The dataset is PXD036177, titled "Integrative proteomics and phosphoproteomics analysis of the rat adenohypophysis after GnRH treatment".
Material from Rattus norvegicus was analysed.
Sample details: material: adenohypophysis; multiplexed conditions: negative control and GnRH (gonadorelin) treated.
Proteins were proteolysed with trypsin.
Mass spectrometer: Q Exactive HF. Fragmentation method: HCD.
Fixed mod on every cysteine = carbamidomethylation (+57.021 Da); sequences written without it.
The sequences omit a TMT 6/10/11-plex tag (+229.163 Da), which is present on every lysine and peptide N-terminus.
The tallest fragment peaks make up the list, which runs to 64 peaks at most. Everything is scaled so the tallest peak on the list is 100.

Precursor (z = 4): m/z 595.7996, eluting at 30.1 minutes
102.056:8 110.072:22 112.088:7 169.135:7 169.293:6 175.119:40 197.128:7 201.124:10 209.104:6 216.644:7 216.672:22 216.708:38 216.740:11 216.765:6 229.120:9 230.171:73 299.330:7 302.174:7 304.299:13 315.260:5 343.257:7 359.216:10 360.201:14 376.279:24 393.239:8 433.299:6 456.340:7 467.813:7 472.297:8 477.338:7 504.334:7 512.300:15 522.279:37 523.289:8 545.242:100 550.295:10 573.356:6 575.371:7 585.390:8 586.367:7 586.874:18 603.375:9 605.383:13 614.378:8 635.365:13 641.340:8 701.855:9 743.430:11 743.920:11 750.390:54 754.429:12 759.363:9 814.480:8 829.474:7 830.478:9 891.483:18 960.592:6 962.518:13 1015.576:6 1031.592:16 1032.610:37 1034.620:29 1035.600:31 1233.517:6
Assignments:
y1 +R: 175.12
y4 +HIS: 512.30
y5 +E: 641.34
y6 +L: 754.43
y7 +H: 891.48
y8 +A: 962.52
y9²⁺ +H: 550.30
y12²⁺ +TSD: 701.86
y13²⁺ +D: 759.36
b1 +Y: 393.24
b2 +E: 522.28
b3 +I: 635.37
b4 +D: 750.39
E immonium: 102.06
H immonium: 110.07
R-NH3 immonium: 112.09
whole tag: 230.17
Rank 1: YEIDLDTSDHAHLEHISR, 0.99
Modifications: only the fixed ones | Chemical formula: C100[13C]4H159N28[15N]O35 | Calculated mass: 2379.1658 Da | Precursor mass error: +1.5 ppm | Organism: Rattus norvegicus | Precursor neutral mass: 2379.169 Da